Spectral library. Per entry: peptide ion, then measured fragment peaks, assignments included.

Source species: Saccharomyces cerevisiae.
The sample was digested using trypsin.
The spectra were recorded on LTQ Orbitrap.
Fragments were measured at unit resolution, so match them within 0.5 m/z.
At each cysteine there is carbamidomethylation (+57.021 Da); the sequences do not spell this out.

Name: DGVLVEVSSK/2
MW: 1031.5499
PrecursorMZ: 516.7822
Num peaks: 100
173.14 2 b2
213.15 2
219.21 2
227.15 3
234.22 6 y2
244.04 7 a3
245.07 3
272.10 29 b3
275.25 2
288.29 1
316.20 2
320.64 2
321.29 14 y3
341.49 2
342.37 2
356.86 1
363.54 2
371.11 2
372.46 2
378.40 1
381.03 2
382.09 1
383.51 2
384.58 3
385.27 13 b4
402.09 2
413.43 2
418.36 2
420.31 5 y4
426.28 1
436.26 2
441.74 7
443.02 4
444.17 3
444.95 5
450.44 2
454.18 2
456.26 3 a5
459.02 3
460.39 2
462.54 4
466.26 4 b5-18
471.20 6
472.20 11
473.17 2
476.71 4
478.64 2
480.20 26
480.80 11
481.54 12
484.15 20 b5
485.34 3 b5 M+1
486.41 4
487.32 3
488.19 2
489.95 6
492.94 2
494.48 7
495.20 6
496.21 2
497.46 3
498.43 23
499.30 19
500.41 3
501.50 2
502.39 2
503.68 2
504.57 9
505.46 2
507.25 45
508.03 74 parent-18(2+)
510.12 2
510.89 2
549.26 32 y5
590.01 2
592.35 3
593.37 2
600.99 2
608.91 2
613.39 4 b6
644.51 2
648.38 53 y6
649.42 2 y6 M+1
667.43 2
668.74 2
691.41 2
694.53 4
711.72 2
712.39 13 b7
755.40 2
761.38 100 y7
781.30 3
785.87 2
786.57 3
787.55 2
788.78 2
799.40 9 b8
814.30 2
818.39 2
886.45 2 b9
Assignment confidence: 0.99

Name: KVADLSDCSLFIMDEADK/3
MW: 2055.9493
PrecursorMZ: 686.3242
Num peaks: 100
222.19 4
262.27 5 y2
333.30 4 y3
411.27 4 y7(2+)
423.36 4
441.42 6
462.31 4 y4
484.80 19 y8(2+)
503.04 4
517.44 5
522.57 4
527.43 7 b5
531.38 8
536.38 13 b10-18(2+)
541.47 5 y9(2+)
542.50 12
545.34 25 b10(2+)
546.00 8
551.44 8
560.53 33
570.50 5
577.29 42 y5
583.29 5
592.38 6
599.53 6
604.89 8
609.83 10 b11-18(2+)
618.91 50 b11(2+)
620.07 12
621.10 5
625.97 5
627.22 5
632.21 6
633.16 7
649.91 8
661.22 9
664.41 6
665.04 14 y11(2+)
665.88 13
666.61 19
667.72 9
668.48 19
669.35 5
671.91 19
674.49 21
675.30 78 b12(2+)
676.31 48
677.14 32
678.13 5
708.31 100 y6
709.43 7 y6 M+1
714.50 6
726.99 5
732.00 7
740.88 44 b13(2+)
741.56 11
771.45 12
772.55 6
788.32 4
798.39 10 b14(2+)
821.38 62 y7
822.53 7
827.83 5
828.54 37
829.61 23
830.54 6
849.36 31
850.13 43
851.11 6
853.31 6
854.39 7
862.83 13 b15(2+)
889.43 8 b8
898.60 35 b16(2+)
899.66 6
904.84 5
905.54 5
911.39 4
929.41 5
934.78 94
935.64 33
947.57 10
950.09 6
954.65 11
956.02 55 b17(2+)
958.22 4
961.33 13
968.39 60 y8
969.45 9 y8 M+1
976.34 5
1067.49 5
1089.48 24 b10
1090.53 7 b10 M+1
1108.51 11
1119.54 24
1120.51 19
1121.65 4
1221.41 14
1236.57 13 b11
1352.56 4
Assignment confidence: 0.99